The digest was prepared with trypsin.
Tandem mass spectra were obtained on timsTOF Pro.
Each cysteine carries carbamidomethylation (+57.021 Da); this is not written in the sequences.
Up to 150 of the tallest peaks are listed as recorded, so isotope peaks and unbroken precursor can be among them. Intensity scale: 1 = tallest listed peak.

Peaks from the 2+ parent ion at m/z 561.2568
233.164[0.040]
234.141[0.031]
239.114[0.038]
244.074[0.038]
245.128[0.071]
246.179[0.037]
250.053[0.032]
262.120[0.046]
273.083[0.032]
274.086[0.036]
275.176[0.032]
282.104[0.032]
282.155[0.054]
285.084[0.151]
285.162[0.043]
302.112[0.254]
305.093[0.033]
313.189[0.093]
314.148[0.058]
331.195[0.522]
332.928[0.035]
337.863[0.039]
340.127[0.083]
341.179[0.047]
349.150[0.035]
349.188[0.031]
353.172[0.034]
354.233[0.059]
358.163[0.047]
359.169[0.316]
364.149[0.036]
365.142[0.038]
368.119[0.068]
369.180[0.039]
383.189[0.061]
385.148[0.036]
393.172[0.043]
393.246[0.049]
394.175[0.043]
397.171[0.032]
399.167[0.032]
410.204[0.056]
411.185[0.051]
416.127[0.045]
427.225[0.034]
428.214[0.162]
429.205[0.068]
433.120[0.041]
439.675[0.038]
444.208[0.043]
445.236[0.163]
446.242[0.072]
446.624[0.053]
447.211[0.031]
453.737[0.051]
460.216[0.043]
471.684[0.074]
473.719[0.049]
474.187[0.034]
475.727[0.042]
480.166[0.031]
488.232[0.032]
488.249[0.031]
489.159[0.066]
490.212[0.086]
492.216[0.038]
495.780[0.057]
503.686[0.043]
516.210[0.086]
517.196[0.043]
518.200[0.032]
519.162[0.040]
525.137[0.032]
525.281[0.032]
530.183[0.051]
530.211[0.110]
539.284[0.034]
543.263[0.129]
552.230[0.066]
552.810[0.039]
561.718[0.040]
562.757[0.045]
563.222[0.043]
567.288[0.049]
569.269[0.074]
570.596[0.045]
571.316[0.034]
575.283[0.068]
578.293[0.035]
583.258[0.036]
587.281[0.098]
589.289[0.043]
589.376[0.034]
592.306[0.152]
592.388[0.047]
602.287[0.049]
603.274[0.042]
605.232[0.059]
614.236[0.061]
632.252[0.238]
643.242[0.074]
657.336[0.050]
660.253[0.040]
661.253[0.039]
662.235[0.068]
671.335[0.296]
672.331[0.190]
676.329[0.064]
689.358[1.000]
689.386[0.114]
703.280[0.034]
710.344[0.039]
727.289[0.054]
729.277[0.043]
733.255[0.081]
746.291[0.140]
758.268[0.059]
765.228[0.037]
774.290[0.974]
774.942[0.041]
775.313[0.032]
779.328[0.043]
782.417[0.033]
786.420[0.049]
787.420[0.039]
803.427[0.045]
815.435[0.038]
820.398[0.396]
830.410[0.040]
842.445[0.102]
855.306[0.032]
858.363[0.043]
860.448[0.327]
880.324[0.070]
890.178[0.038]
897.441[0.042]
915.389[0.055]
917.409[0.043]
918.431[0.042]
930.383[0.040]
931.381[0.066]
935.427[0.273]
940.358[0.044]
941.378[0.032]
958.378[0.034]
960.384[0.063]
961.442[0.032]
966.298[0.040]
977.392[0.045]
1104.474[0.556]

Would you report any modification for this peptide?
No modification to report.

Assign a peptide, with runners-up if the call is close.
WDMPFNPSK
Conf.: very high
Other contenders: nothing close

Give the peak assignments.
[(234.141, "y2"), (302.112, "b2"), (313.189, "y3-H2O"), (331.195, "y3"), (359.169, "internal-PFN"), (427.225, "y4-H2O"), (428.214, "y4-NH3"), (445.236, "y4"), (446.242, "y4 13C"), (490.212, "internal-MPFN"), (575.283, "y5-NH3"), (592.306, "y5"), (689.358, "y6"), (774.290, "b6-NH3"), (820.398, "y7"), (917.409, "y8-H2O"), (935.427, "y8"), (958.378, "b8-NH3")]

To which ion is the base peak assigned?
Identity of m/z 689.358: y6 - the last 6 residues (PFNPSK), charge 1+.

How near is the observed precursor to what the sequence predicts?
With a calculated m/z of 561.2579, the error comes to -1.9 ppm.

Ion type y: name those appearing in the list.
y2, y3, y4, y5, y6, y7 and y8.